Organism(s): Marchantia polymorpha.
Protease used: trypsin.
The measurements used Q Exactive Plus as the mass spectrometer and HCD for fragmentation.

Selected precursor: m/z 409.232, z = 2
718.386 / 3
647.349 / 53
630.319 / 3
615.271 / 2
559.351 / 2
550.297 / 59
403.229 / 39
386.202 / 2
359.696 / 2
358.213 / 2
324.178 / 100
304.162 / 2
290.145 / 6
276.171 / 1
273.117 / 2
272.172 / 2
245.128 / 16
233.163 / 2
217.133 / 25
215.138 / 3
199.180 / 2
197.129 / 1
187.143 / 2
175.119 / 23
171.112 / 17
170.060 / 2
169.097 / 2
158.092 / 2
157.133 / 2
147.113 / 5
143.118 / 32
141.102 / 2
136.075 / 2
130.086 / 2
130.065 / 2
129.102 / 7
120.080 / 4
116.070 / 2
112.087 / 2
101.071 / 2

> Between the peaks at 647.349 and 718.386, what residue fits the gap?
The difference is 71.037, which corresponds to alanine (A), residue mass 71.037.

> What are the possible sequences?
VAPFIDR (almost certain, 99%)

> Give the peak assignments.
112.087 R-NH3 immonium, 120.080 F immonium, 141.102 internal-AP-CO, 143.118 a2, 158.092 y1-NH3, 169.097 internal-AP, 171.112 b2, 175.119 y1, 217.133 internal-PF-CO, 245.128 internal-PF, 273.117 y2-NH3, 290.145 y2, 324.178 y5 2+, 358.213 internal-PFI, 359.696 y6 2+, 386.202 y3-NH3, 403.229 y3, 550.297 y4, 630.319 y5-NH3, 647.349 y5, 718.386 y6

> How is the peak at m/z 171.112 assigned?
The identity of the m/z 171.112 peak is b2: the first 2 residues (VA), charge 1+.

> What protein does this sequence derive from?
Uncharacterized protein (AXG93_4875s1300, A0A176WMN6), residues 201 to 207.